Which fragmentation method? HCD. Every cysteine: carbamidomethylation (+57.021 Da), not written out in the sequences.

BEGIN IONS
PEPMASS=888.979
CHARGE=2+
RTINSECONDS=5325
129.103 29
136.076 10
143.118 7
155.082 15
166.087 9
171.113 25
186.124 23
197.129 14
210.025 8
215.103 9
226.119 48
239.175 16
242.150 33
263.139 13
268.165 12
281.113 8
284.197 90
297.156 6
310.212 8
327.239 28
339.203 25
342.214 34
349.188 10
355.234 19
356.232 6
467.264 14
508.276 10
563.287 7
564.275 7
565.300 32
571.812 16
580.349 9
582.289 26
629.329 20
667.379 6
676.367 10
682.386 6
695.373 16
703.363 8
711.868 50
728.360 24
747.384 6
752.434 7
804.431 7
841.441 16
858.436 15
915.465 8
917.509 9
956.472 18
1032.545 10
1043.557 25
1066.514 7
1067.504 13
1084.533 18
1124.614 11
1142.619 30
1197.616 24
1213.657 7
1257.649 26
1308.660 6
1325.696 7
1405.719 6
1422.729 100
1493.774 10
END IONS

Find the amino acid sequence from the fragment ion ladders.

Precursor neutral mass is 1775.943 Da (m/z 888.979, charge state 2+).

y ladder from the C-terminus, baseline water + proton = 19.018:
y1 166.087: +147.069 = F
y2 281.113: +115.026 = D
y4 508.276: +227.163 = a gap that could be K + V
y5 565.300: +57.024 = G
y6 728.360: +163.060 = Y
y7 841.441: +113.081 = L/I
y8 956.472: +115.031 = D
y9 1084.533: +128.061 = Q
y10 1197.616: +113.083 = L/I
y12 1422.729: +225.113 = a gap that could be P + Q
y13 1493.774: +71.045 = A
Difference between MH+ and the last y ion: 283.18 = residues not identified by this step

For the b series, read from the N-terminus and start from a proton (1.007):
b2 171.113: +170.106 = a gap that could be A + V, or G + L/I
b3 284.197: +113.084 = L/I
b4 355.234: +71.037 = A
b6 580.349: +225.115 = a gap that could be P + Q

Together the steps give [170.106 Da]LA[225.115 Da]LQDLYG[227.163 Da]DF, with each open stretch written as its mass. Any L could be I.

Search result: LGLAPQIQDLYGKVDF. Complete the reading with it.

LG accounts for the 170.106 gap (calc. 170.106).
PQ accounts for the 225.115 gap (calc. 225.111).
KV accounts for the 227.163 gap (calc. 227.163).
Its calculated mass is 1775.946 Da, and the precursor gives 1775.943.

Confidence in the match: 0.99
Interpreted peaks:
136.076	immonium Y
143.118	a2
166.087	y1
171.113	b2
186.124	int(GK)
215.103	int(VD)
226.119	int(PQ)
242.150	int(QI)
281.113	y2
284.197	b3
297.156	int(APQ)
327.239	a4
339.203	int(PQI)
349.188	int(YGK)
355.234	b4
467.264	int(PQIQ)
508.276	y4
565.300	y5
580.349	b6
582.289	int(PQIQD)
695.373	int(PQIQDL)
703.363	y12-NH3++
711.868	y12++
728.360	y6
747.384	y13++
841.441	y7
956.472	y8
1066.514	y9-H2O
1067.504	y9-NH3
1084.533	y9
1197.616	y10
1308.660	y11-NH3
1405.719	y12-NH3
1422.729	y12
1493.774	y13